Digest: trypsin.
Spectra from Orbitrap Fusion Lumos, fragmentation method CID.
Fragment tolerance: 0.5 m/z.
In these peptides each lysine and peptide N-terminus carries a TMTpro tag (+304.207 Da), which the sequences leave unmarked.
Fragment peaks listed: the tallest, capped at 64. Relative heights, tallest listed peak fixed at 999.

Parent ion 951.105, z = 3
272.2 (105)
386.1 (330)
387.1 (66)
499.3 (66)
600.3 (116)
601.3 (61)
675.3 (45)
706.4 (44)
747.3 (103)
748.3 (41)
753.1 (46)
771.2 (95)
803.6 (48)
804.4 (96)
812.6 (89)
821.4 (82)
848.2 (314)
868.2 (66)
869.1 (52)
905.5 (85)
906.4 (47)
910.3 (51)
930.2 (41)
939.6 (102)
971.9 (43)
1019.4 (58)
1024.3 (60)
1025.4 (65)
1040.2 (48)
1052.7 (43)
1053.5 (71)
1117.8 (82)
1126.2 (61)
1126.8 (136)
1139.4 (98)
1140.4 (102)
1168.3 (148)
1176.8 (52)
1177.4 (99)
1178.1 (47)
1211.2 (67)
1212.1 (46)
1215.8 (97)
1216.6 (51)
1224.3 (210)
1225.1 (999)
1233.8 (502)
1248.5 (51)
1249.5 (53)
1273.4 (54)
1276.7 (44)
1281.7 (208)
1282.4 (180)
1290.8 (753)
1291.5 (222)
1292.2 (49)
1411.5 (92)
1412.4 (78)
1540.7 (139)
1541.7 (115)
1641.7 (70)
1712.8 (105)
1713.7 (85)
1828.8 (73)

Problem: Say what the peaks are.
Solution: y2 +PR = 272.2, y3 +N = 386.1, y4 +L = 499.3, y5 +T = 600.3, y6 +M(ox) = 747.3, y7 +Y = 910.3, y10 +DGG = 1139.4, b3 +QLE = 675.3, b4 +E = 804.4, b6 +TN = 1019.4, b8 +ND = 1248.5, b9 +Y = 1411.5, b10 +E = 1540.7, b11 +T = 1641.7, b11 2+ = 821.4, b12 +A = 1712.8, b15 2+ +DGG = 971.9, b17 2+ +YM(ox) = 1126.8, b18 2+ +T = 1177.4, b19 2+ +L = 1233.8, b20 2+ +N = 1290.8, b11-H2O 2+ = 812.6, b12-H2O 2+ = 848.2, b20-H2O 2+ = 1281.7, b5 or b13-H2O 2+ = 905.5, y3 iso1 = 387.1, y5 iso1 = 601.3, y6 iso1 = 748.3, b9 iso1 = 1412.4, b10 iso1 = 1541.7, b12 iso1 = 1713.7

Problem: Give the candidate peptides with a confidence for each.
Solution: QLEETNNDYETADGGYM(ox)TLNPR
How sure: 99%
Lower-ranked matches: none

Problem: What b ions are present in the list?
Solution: b3, b4, b6, b8, b9, b10, b11, b12, b15, b17, b18, b19 and b20.

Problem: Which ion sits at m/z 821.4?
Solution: m/z 821.4 is identified as b11 2+, representing the first 11 residues (QLEETNNDYET), charge 2+.